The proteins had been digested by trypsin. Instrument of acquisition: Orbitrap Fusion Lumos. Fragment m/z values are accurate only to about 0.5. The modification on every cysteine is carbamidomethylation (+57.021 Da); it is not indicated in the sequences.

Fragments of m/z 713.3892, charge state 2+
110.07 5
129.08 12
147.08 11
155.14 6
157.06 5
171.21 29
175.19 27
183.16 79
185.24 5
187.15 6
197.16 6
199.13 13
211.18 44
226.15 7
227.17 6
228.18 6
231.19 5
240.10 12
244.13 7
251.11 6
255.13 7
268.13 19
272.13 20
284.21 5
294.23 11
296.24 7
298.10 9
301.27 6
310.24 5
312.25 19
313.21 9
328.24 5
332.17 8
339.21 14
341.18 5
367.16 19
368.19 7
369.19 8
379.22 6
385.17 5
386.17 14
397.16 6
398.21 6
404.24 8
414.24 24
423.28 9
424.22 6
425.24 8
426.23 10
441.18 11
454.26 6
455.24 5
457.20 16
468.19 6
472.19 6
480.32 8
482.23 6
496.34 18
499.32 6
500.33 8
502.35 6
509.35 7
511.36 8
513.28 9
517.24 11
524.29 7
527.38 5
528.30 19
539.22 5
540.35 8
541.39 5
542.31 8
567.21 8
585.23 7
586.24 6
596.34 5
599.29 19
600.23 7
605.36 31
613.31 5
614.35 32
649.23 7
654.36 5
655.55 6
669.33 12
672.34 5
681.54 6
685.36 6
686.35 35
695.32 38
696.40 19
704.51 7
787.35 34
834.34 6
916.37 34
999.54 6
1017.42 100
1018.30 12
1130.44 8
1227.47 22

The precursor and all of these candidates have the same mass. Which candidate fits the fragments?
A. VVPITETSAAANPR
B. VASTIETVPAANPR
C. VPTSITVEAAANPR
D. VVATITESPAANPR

VVPITETSAAANPR, labeled A. b and y ion matches: 16 for A, 8 for B, 10 for C and 10 for D.

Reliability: secure, 99%
Marked peaks: y1-H2O 157.06; a2 171.21; y1 175.19; b2 199.13; y2-NH3 255.13; a3 268.13; y2 272.13; b3 296.24; y3-NH3 369.19; y3 386.17; y4 457.20; a5 482.23; y5 528.30; y6 599.29; y6 13C 600.23; y12-H2O^2+ 605.36; y12^2+ 614.35; y7-NH3 669.33; y7 686.35; y8 787.35; y9 916.37; y10-H2O 999.54; y10 1017.42; y10 13C 1018.30; y12 1227.47